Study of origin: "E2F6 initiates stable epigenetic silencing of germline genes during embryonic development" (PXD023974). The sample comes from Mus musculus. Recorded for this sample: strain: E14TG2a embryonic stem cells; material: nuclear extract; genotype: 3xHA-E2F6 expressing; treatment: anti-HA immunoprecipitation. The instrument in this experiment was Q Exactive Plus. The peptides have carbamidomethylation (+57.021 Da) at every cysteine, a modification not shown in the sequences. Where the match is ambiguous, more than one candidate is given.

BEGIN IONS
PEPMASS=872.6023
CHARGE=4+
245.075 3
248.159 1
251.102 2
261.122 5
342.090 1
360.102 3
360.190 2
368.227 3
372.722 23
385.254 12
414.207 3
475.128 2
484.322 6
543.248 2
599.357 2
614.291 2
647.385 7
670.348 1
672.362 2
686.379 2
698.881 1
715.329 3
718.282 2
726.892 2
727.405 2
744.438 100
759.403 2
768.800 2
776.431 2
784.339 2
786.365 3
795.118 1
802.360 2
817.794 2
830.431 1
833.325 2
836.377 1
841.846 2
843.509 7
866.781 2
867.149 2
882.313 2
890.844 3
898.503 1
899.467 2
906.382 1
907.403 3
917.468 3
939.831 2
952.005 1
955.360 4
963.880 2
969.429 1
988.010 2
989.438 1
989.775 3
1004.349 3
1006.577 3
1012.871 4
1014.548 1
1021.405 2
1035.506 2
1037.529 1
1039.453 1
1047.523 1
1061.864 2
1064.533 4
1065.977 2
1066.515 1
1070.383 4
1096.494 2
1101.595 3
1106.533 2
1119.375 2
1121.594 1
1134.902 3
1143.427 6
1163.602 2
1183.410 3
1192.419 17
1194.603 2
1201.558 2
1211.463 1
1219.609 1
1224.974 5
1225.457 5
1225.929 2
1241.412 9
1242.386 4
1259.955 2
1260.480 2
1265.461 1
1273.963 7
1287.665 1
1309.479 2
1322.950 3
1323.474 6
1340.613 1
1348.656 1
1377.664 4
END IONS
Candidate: ARADEATAGGS[Phospho]RS[Phospho]EDEDEDDEDYVPYVPLR, medium; ARADEAT[Phospho]AGGSRS[Phospho]EDEDEDDEDYVPYVPLR, very low; ARADEAT[Phospho]AGGS[Phospho]RSEDEDEDDEDYVPYVPLR, very low
From protein: Probable ATP-dependent RNA helicase DDX41 (Ddx41, Q91VN6); Taxon: Mus musculus; Neutral mass: 3486.380 Da
Annotation for the first candidate:
245.075  internal-DE
261.122  internal-PY
342.090  internal-DED-H2O
360.102  internal-DED
360.190  internal-YVP
368.227  y3-NH3
372.722  y6++
385.254  y3
414.207  b4
475.128  internal-DEDD
484.322  y4
543.248  b5
614.291  b6
647.385  y5
715.329  b7
727.405  y6-NH3
744.438  y6
768.800  b15-H3PO4++
786.365  b8
817.794  b15++
833.325  b16-H3PO4++
843.509  y7
882.313  b16++
890.844  b17-H3PO4++
939.831  b17++
955.360  b18-H3PO4++
969.429  b11-H3PO4
1004.349  b18++
1006.577  y8
1012.871  b19-H3PO4++
1061.864  b19++
1070.383  b20-H3PO4++
1119.375  b20++
1121.594  y9
1134.902  b21-H3PO4++
1192.419  b22-H3PO4++
1241.412  b22++
1273.963  b23-H3PO4++
1322.950  b23++
1323.474  b24-H3PO4++